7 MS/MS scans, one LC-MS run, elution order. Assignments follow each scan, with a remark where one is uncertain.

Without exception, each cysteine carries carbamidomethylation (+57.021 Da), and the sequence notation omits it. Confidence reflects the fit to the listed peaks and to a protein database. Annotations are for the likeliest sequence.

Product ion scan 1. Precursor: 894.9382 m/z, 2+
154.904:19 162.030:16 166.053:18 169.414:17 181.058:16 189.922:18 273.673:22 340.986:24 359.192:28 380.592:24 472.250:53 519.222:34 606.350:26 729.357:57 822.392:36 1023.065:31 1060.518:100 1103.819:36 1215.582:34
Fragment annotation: 359.19 = y3 | 472.25 = b4 | 519.22 = y4 | 729.36 = y6 | 1060.52 = b9
Peptide: SRIDTQACKPLCPDK - 0.90

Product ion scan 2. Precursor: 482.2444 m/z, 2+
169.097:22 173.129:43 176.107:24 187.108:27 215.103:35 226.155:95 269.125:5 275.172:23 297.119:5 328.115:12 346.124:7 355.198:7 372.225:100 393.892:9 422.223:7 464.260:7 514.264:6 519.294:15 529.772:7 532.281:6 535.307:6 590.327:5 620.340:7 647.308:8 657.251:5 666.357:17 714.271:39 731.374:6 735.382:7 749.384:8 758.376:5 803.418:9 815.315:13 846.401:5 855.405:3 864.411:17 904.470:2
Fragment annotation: 187.11 = a2 | 215.10 = b2 | 226.16 = internal PK | 275.17 = y2 | 328.12 = internal DET-H2O | 346.12 = internal DET | 355.20 = y3-NH3 | 372.23 = y3 | 519.29 = y4 | 620.34 = y5 | 731.37 = y6-H2O | 749.38 = y6 | 846.40 = y7-H2O | 864.41 = y7
Peptide: VDETFPKQ - 0.99
Likely co-fragmented peptide: ERVEPFVSQAHDTAGQR (4+, m/z 482.49): 514.26 = b4 | 532.28 = y5 | 647.31 = y6 | 855.41 = y8

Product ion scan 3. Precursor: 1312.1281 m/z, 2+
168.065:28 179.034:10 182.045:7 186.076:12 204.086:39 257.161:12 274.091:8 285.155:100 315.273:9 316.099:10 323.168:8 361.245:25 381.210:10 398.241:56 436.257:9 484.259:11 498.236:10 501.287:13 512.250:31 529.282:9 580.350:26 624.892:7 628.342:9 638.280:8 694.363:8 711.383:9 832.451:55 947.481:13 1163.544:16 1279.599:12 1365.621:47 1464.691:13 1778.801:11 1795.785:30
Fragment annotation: 257.16 = a3 | 285.16 = b3 | 361.25 = y3 | 381.21 = b4-NH3 | 398.24 = b4 | 501.29 = a5 | 512.25 = b5-NH3 | 529.28 = b5 | 628.34 = b6 | 711.38 = b7-H2O | 832.45 = y9 | 947.48 = y10 | 1163.54 = y12 | 1365.62 = y14 | 1464.69 = y15 | 1795.79 = y18
Peptide: NGLLMVTVTDDVSDSEDGGSNGVTLK - 0.90

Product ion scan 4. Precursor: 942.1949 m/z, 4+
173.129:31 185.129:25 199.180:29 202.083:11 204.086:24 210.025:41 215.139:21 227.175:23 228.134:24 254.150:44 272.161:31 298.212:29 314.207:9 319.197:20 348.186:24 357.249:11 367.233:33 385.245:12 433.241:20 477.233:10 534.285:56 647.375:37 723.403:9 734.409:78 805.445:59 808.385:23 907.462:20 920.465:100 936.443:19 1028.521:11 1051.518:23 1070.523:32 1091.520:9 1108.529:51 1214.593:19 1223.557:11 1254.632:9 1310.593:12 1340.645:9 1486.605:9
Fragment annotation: 185.13 = b2 | 199.18 = internal IL-CO | 202.08 = internal NS | 215.14 = internal TI | 227.18 = internal IL | 228.13 = internal LN | 254.15 = b3-H2O | 272.16 = b3 | 314.21 = internal SIL | 319.20 = y3 | 357.25 = a4 | 367.23 = b4-H2O | 385.25 = b4 | 433.24 = y4 | 534.29 = y5 | 647.38 = y6 | 734.41 = y7 | 805.45 = y8 | 920.47 = y9 | 1051.52 = y10 | 1091.52 = y11-NH3 | 1108.53 = y11 | 1223.56 = y12 | 1310.59 = y13
Peptide: LASILNLEAMCVEGSHDSTISLNSDGMDASITNTAK - 0.90

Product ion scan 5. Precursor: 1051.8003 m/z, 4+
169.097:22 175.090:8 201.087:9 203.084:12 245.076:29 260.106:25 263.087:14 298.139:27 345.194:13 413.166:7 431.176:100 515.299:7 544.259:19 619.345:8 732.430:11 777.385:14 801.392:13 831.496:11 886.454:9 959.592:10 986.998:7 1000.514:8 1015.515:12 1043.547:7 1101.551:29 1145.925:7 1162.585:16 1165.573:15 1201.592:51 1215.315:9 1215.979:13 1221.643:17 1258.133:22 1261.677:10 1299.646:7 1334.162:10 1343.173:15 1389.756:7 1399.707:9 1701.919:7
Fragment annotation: 169.10 = internal PA | 175.09 = a2 | 201.09 = internal EA | 203.08 = b2 | 245.08 = y2-H2O | 260.11 = b3 | 263.09 = y2 | 298.14 = internal PAE | 413.17 = y4-H2O | 431.18 = y4 | 544.26 = y5 | 777.39 = b21³⁺ | 886.45 = y8 | 987.00 = b18²⁺ | 1043.55 = b19²⁺ | 1162.59 = b11 | 1165.57 = b21²⁺ | 1261.68 = y11 | 1299.65 = b24-NH3²⁺ | 1343.17 = b25-NH3²⁺ | 1389.76 = y12 | 1399.71 = b26-NH3²⁺
Peptide: MAGLGLYGHYVRPHVGTYLDEAITSIKVYLDKVLPAED - 0.90

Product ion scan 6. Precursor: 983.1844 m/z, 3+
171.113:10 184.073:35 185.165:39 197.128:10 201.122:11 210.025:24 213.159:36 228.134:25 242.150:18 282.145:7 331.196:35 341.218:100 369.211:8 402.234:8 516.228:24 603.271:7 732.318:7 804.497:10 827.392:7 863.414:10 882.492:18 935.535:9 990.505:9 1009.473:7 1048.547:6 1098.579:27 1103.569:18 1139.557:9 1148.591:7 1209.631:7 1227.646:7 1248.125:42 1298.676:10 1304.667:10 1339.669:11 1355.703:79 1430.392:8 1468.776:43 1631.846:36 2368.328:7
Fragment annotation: 171.11 = internal LG | 185.17 = a2 | 201.12 = internal SL | 213.16 = b2 | 228.13 = internal VQ | 242.15 = internal QL | 341.22 = b3 | 516.23 = internal PTTTD | 804.50 = y7 | 935.54 = y8 | 1098.58 = y9 | 1139.56 = y20-H2O²⁺ | 1148.59 = y20²⁺ | 1209.63 = y10-H2O | 1227.65 = y10 | 1298.68 = y11 | 1355.70 = y12 | 1468.78 = y13 | 1631.85 = y14
Peptide: LVQLPTTTDSFLYLGAEYMSTIRSLK - 0.90

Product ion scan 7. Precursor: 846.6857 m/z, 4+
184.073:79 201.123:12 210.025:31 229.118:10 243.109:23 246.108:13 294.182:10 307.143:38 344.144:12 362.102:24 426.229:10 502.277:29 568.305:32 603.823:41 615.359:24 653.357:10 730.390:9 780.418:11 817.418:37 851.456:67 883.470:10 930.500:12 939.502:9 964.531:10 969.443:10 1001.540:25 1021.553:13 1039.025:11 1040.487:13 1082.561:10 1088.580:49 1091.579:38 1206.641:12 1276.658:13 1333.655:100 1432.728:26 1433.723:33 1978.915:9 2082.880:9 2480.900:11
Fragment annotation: 243.11 = internal GNA | 294.18 = y2 | 344.14 = internal DDL | 362.10 = internal MDD | 426.23 = b9²⁺ | 502.28 = y4 | 568.31 = b12²⁺ | 603.82 = b13²⁺ | 615.36 = y5 | 653.36 = b14²⁺ | 730.39 = y6 | 780.42 = b8 | 817.42 = y7 | 851.46 = b9 | 930.50 = y8 | 964.53 = b10 | 1021.55 = b11 | 1206.64 = b13
Peptide: KHGGVIMGAIGNAVGLMDDLVGGM[Oxidation]SGLSDLHAFK - 0.50 / KHGGVIMGAIGNAVGLM[Oxidation]DDLVGGMSGLSDLHAFK - 0.40
Localization is not certain.

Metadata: The origin of the sample is Salmo salar. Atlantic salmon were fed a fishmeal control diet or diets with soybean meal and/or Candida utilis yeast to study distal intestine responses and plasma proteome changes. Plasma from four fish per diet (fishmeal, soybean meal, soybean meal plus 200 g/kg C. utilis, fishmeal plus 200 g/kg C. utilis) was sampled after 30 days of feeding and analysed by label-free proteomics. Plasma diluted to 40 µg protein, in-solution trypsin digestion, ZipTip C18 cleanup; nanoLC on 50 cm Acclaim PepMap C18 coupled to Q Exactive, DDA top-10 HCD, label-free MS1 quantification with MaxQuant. Recorded for this sample: material: blood plasma. Digestion: trypsin. Spectra from Q Exactive.